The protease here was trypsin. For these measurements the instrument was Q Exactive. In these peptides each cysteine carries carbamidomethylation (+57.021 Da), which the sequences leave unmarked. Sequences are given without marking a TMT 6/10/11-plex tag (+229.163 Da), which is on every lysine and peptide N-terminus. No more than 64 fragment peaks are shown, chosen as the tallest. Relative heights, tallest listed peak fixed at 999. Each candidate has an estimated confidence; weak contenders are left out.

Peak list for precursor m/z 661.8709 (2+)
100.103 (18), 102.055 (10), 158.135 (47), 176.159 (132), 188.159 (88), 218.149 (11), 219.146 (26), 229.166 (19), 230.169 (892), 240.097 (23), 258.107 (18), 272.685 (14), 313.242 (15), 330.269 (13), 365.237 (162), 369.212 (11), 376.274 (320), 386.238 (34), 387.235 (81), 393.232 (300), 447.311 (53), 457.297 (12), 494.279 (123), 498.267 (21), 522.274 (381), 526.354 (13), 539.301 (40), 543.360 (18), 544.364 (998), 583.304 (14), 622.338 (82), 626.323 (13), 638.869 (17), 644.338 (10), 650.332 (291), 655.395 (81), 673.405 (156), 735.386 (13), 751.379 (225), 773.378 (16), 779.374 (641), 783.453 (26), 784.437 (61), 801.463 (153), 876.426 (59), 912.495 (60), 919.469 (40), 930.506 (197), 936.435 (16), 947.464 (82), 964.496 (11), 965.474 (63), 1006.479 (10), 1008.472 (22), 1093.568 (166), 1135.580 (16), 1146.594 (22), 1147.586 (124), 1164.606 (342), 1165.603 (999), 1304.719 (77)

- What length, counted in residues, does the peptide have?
  Number of residues: 7.

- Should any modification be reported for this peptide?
  Modifications to report: none.

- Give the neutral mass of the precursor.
  M = (m/z − 1.00728) × 2 = 1321.727 Da.

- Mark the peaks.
  102.055 is imm E, 230.169 is cleaved tag, 240.097 is int. EQ-H2O, 258.107 is int. EQ, 365.237 is a1, 376.274 is y1, 393.232 is b1, 447.311 is y2, 494.279 is a2, 522.274 is b2, 526.354 is y3-H2O, 544.364 is y3, 622.338 is a3, 650.332 is b3, 655.395 is y4-H2O, 673.405 is y4, 751.379 is a4, 779.374 is b4, 783.453 is y5-H2O, 784.437 is y5-NH3, 801.463 is y5, 876.426 is b5, 912.495 is y6-H2O, 919.469 is a6, 930.506 is y6, 947.464 is b6

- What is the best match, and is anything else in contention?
  YEQEPAK
Estimated probability: 99%